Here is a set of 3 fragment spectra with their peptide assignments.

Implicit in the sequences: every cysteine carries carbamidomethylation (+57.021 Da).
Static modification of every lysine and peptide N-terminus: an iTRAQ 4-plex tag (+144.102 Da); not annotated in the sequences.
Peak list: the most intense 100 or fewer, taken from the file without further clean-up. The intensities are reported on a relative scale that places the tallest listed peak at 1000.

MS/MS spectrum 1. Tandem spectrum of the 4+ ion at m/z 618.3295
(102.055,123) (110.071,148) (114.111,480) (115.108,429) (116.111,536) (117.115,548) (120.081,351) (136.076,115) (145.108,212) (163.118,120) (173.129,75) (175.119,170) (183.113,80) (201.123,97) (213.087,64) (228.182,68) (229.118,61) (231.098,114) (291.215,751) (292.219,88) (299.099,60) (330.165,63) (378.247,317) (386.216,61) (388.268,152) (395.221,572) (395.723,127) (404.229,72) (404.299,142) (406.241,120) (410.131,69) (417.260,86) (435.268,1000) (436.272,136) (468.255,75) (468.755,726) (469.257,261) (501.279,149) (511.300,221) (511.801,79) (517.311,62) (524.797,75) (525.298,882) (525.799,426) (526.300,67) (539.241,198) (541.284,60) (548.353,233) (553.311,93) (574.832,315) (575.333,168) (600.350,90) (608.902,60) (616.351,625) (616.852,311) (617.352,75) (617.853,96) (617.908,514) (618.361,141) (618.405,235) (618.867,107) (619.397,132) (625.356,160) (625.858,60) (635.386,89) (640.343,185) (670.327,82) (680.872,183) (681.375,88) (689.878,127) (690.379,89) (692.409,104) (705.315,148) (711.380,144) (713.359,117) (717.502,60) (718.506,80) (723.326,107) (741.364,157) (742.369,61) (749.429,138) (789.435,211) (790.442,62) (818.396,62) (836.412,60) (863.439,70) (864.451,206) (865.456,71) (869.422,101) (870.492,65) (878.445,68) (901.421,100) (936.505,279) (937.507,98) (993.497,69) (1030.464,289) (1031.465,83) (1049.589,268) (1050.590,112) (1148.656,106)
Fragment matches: 291.22: y1 +K, 378.25: y2 +S, 435.27: y3 +G, 548.35: y4 +L, 635.39: y5 +S, 692.41: y6 +G, 749.43: y7 +G, 864.45: y8 +N(deam), 993.50: y9 +E, 789.44: b5, 395.22: b5++, 936.51: b6 +F, 468.76: b6++, 1049.59: b7 +L, 525.30: b7++, 1148.66: b8 +V, 574.83: b8++, 625.36: b9++ +T, 689.88: b10++ +E, 417.26: y3-H2O, 386.22: b5-H2O++, 616.35: b9-H2O++, 680.87: b10-H2O++, 173.13: int. VT-CO, 183.11: int. VT-H2O, 201.12: int. VT, 213.09: int. TE-H2O, 229.12: int. EV, 231.10: int. TE, 330.17: int. VTE, 102.06: imm E, 120.08: imm F, 145.11: whole tag, 114.11: reporter, 115.11: reporter, 116.11: reporter, 117.12: reporter, 292.22: y1 M+1, 395.72: b5++ M+1, 436.27: y3 M+1, 469.26: b6++ M+1, 525.80: b7++ M+1, 526.30: b7++ M+2, 575.33: b8++ M+1, 616.85: b9-H2O++ M+1, 617.35: b9-H2O++ M+2, 617.85: b9-H2O++ M+3, 625.86: b9++ M+1, 681.38: b10-H2O++ M+1, 690.38: b10++ M+1, 790.44: b5 M+1, 865.46: y8 M+1, 937.51: b6 M+1, 1050.59: b7 M+1
Proposed sequence: EKGADFLVTEVEN(deam)GGSLGSK
How sure: 90%

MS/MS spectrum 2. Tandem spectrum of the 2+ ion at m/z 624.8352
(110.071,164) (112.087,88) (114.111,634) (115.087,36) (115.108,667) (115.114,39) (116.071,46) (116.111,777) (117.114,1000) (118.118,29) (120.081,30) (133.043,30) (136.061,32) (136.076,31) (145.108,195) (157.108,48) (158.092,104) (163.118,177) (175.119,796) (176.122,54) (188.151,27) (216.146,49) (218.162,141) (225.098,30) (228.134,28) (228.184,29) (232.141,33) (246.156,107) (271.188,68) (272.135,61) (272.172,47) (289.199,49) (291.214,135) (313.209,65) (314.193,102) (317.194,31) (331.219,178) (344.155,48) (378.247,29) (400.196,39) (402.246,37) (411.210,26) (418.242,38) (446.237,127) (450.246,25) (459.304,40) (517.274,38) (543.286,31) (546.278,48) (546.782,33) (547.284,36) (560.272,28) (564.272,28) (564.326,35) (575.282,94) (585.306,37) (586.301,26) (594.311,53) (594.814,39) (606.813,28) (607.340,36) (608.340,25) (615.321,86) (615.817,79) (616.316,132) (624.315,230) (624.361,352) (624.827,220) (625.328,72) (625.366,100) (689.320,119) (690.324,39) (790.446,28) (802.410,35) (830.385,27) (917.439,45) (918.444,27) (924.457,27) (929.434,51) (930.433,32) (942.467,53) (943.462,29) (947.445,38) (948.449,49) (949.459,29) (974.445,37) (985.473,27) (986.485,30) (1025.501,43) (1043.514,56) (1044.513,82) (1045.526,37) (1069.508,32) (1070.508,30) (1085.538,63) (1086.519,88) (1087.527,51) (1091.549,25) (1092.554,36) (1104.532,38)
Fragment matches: 175.12: y1 +R, 331.22: y2 +R, 246.16: b1 +T, 317.19: b2 +A, 446.24: b3 +E, 575.28: b4 +E, 689.32: b5 +N, 802.41: b6 +L, 917.44: b7 +D, 157.11: y1-H2O, 158.09: y1-NH3, 313.21: y2-H2O, 314.19: y2-NH3, 985.47: y8-NH3, 218.16: a1, 289.20: a2, 418.24: a3, 547.28: a4, 615.32: prec-H2O++, 112.09: imm R-NH3, 145.11: whole tag, 114.11: reporter, 115.11: reporter, 115.11: reporter, 116.11: reporter, 117.11: reporter, 118.12: reporter M+1, 176.12: y1 M+1, 615.82: prec-H2O++ M+1, 690.32: b5 M+1, 918.44: b7 M+1, 986.49: y8-NH3 M+1
Proposed sequence: TAEENLDRR via the M+1 peak
How sure: 90%

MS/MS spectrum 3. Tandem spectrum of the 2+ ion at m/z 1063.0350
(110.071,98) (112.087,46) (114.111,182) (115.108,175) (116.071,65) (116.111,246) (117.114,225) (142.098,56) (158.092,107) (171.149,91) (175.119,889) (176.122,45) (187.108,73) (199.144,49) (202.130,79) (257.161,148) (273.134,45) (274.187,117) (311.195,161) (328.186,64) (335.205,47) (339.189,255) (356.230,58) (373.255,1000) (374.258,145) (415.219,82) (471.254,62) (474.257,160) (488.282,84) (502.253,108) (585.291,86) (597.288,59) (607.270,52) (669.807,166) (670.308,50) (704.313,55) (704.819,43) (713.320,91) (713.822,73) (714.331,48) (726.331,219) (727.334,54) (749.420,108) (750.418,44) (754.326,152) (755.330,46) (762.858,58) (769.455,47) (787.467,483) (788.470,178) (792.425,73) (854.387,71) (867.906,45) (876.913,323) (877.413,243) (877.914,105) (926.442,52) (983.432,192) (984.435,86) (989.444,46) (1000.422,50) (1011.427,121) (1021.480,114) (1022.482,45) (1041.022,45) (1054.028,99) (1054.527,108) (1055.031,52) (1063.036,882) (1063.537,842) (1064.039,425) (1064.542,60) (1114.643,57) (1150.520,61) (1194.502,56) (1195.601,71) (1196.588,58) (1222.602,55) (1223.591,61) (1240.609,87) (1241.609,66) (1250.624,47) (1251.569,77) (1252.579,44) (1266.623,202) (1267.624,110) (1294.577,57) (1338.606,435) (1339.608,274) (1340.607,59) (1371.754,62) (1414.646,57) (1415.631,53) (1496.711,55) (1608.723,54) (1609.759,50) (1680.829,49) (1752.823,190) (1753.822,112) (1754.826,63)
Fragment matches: 175.12: y1 +R, 274.19: y2 +V, 373.26: y3 +V, 488.28: y4 +D, 787.47: y7 +SVL, 1114.64: y10 +LVD, 202.13: b1 +G, 339.19: b2 +H, 502.25: b3 +Y, 1011.43: b8, 1223.59: b10 +LV, 1338.61: b11 +D, 669.81: b11++, 713.32: b12++ +S, 762.86: b13++ +V, 1752.82: b15 +LD, 876.91: b15++, 926.44: b16++ +V, 158.09: y1-NH3, 257.16: y2-NH3, 356.23: y3-NH3, 471.25: y4-NH3, 769.46: y7-H2O, 585.29: b4-H2O, 704.31: b12-H2O++, 867.91: b15-H2O++, 311.20: a2, 474.26: a3, 983.43: a8, 1054.03: prec-H2O++, 1063.04: prec++, 171.15: int. VV-CO, 187.11: int. SV, 199.14: int. VV, 328.19: int. LVD, 415.22: int. LVDS, 110.07: imm H, 112.09: imm R-NH3, 114.11: reporter, 115.11: reporter, 116.11: reporter, 117.11: reporter, 176.12: y1 M+1, 374.26: y3 M+1, 670.31: b11++ M+1, 704.82: b12-H2O++ M+1, 713.82: b12++ M+1, 788.47: y7 M+1, 877.41: b15++ M+1, 877.91: b15++ M+2, 984.44: a8 M+1, 1054.53: prec-H2O++ M+1, 1055.03: prec-H2O++ M+2, 1063.54: prec++ M+1, 1064.04: prec++ M+2, 1064.54: prec++ M+3, 1339.61: b11 M+1, 1340.61: b11 M+2, 1753.82: b15 M+1, 1754.83: b15 M+2
Proposed sequence: GHYTEGAELVDSVLDVVR with a sodium ion in place of a proton (+21.982 Da) (unlocalised)
How sure: 90%

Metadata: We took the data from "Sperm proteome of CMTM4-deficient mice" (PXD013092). Sample from Mus musculus. Digestion protease: trypsin. The experiment used Q Exactive as its mass spectrometer.